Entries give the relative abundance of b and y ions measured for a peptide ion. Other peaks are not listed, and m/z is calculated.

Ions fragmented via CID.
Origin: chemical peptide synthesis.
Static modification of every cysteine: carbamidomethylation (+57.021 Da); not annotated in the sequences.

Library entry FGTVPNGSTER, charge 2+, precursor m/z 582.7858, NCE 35
306.145; 6 b3
380.683; 7 y7^2
405.213; 10 b4
430.217; 3 y8^2
509.252; 1 y10^2
549.263; 1 y5
663.306; 1 y6
760.362; 100 b8
859.427; 3 y8
960.474; 1 y9

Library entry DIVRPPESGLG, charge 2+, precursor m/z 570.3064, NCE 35
229.118; 10 b2
246.145; 1 y3
328.187; 7 b3
333.177; 2 y4
406.717; 49 y8^2
456.251; 12 y9^2
476.248; 8 b9^2
484.288; 50 b4
512.793; 5 y10^2
532.790; 100 b10^2
559.272; 1 y6
581.341; 2 b5
656.325; 48 y7
807.436; 4 b7
812.426; 26 y8
894.468; 2 b8
911.495; 14 y9
951.489; 11 b9

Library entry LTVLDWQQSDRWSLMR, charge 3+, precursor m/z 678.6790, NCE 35
215.139; 3 b2
314.207; 2 b3
424.732; 2 y6^2
427.292; 3 b4
482.245; 2 y7^2
506.276; 2 y4
525.761; 5 y8^2
542.318; 4 b5
589.790; 6 y9^2
653.820; 10 y10^2
692.355; 1 y5
728.398; 1 b6
746.859; 25 y11^2
764.881; 1 b12^2
804.373; 66 y12^2
856.456; 1 b7
860.915; 76 y13^2
910.449; 100 y14^2
960.973; 15 y15^2

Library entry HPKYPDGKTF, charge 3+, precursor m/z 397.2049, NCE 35
166.086; 4 y1
226.629; 5 y4^2
235.119; 5 b2
263.642; 1 b4^2
267.134; 4 y2
312.169; 5 b5^2
332.669; 20 y6^2
369.682; 80 b6^2
414.200; 1 y7^2
452.250; 42 y4
462.240; 12 b8^2
478.248; 1 y8^2
512.764; 6 b9^2
526.774; 100 y9^2
567.277; 7 y5
664.330; 7 y6
827.393; 4 y7

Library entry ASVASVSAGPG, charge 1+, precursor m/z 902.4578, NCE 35
388.183; 12 y5
416.214; 5 b5
487.251; 15 y6
515.282; 22 b6
574.283; 15 y7
602.314; 15 b7
645.320; 15 y8
673.352; 30 b8
730.373; 100 b9
744.389; 5 y9
827.426; 5 b10

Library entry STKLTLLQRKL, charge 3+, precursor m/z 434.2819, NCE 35
189.087; 11 b2
272.682; 5 y4^2
317.182; 11 b3
329.224; 16 y5^2
379.245; 5 b7^2
385.766; 11 y6^2
416.298; 21 y3
492.832; 95 y8^2
531.314; 21 b5
544.357; 63 y4
556.879; 100 y9^2
585.372; 37 b10^2
607.403; 21 y10^2
644.398; 32 b6
657.441; 26 y5

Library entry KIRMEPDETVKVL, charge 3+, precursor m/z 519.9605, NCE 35
231.170; 15 y2
329.689; 10 b5^2
359.265; 7 y3
378.215; 4 b6^2
398.287; 1 b3
435.729; 52 b7^2
450.755; 20 y8^2
458.334; 14 y4
500.250; 21 b8^2
529.328; 1 b4
550.774; 9 b9^2
559.381; 15 y5
600.308; 37 b10^2
658.370; 25 b5
664.356; 100 b11^2
688.424; 19 y6
713.890; 51 b12^2
715.390; 27 y12^2
803.451; 5 y7
870.450; 4 b7
900.504; 7 y8
999.493; 2 b8
1199.609; 7 b10

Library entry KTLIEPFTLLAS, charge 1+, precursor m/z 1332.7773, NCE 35
585.361; 7 b5
682.413; 1 b6
748.424; 13 y7
829.482; 7 b7
877.467; 3 y8
930.529; 10 b8
1043.614; 40 b9
1156.698; 68 b10
1204.682; 1 y11
1227.735; 100 b11

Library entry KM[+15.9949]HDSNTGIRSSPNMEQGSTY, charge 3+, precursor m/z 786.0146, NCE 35
276.138; 1 b2
283.129; 7 y2
370.161; 2 y3
427.182; 3 y4
500.729; 4 b9^2
528.224; 5 b4
555.241; 11 y5
578.780; 10 b10^2
615.255; 2 b5
622.296; 5 b11^2
665.812; 24 b12^2
678.796; 2 y12^2
684.284; 7 y6
714.338; 12 b13^2
729.298; 2 b6
763.849; 7 y14^2
771.360; 16 b14^2
815.324; 3 y7
836.880; 54 b15^2
887.368; 2 b8
901.401; 93 b16^2
914.910; 3 y17^2
929.367; 2 y8
965.431; 100 b17^2
972.424; 1 y18^2
993.941; 66 b18^2
1000.452; 1 b9
1026.420; 10 y9
1037.458; 76 b19^2
1040.953; 2 y19^2
1087.981; 22 b20^2
1113.452; 2 y10
1114.471; 2 y20^2
1200.484; 2 y11
1356.585; 1 y12

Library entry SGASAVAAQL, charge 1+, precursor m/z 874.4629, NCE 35
374.167; 3 b5
402.235; 4 y4
473.235; 19 b6
501.303; 8 y5
544.273; 22 b7
572.340; 2 y6
615.310; 59 b8
659.372; 2 y7
730.409; 1 y8
743.368; 100 b9

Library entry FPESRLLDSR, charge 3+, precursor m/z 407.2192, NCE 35
245.128; 10 b2
262.151; 56 y2
365.698; 2 b6^2
374.171; 4 b3
377.178; 4 y3
422.240; 2 b7^2
423.743; 15 y7^2
479.753; 35 b8^2
488.265; 58 y8^2
490.262; 2 y4
536.791; 100 y9^2

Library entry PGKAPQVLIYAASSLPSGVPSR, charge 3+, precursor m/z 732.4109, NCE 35
283.176; 4 b3
339.700; 1 b7^2
350.193; 3 y7^2
354.214; 2 b4
359.204; 15 y3
396.242; 2 b8^2
406.735; 2 y8^2
450.251; 1 y9^2
451.266; 1 b5
452.784; 2 b9^2
458.272; 2 y4
493.767; 3 y10^2
515.294; 4 y5
529.285; 2 y11^2
534.316; 3 b10^2
564.804; 3 y12^2
569.835; 8 b11^2
579.325; 5 b6
602.326; 12 y6
605.353; 6 b12^2
646.336; 9 y13^2
648.869; 12 b13^2
678.393; 15 b7
692.385; 24 b14^2
699.378; 100 y7
702.878; 10 y14^2
748.927; 23 b15^2
759.420; 3 y15^2
791.477; 8 b8
797.454; 5 b16^2
808.954; 3 y16^2
812.462; 15 y8
840.970; 4 b17^2
869.480; 3 b18^2
872.983; 2 y17^2
899.495; 12 y9
904.561; 13 b9
919.015; 40 b19^2
921.510; 4 y18^2
957.028; 3 y19^2
967.541; 18 b20^2
986.527; 13 y10
1011.057; 5 b21^2
1021.076; 2 y20^2
1049.586; 2 y21^2
1057.564; 5 y11
1067.625; 1 b10
1128.601; 2 y12
1138.662; 2 b11
1209.699; 1 b12
1291.664; 2 y13
1496.847; 1 b15

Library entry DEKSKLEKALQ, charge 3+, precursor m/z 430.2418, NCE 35
147.076; 32 y1
245.077; 23 b2
351.195; 32 b6^2
415.261; 41 y7^2
459.293; 73 y4
460.204; 9 b4
479.764; 9 b8^2
515.282; 14 b9^2
522.824; 100 y9^2
571.824; 91 b10^2
587.346; 14 y10^2
588.299; 64 b5
701.383; 14 b6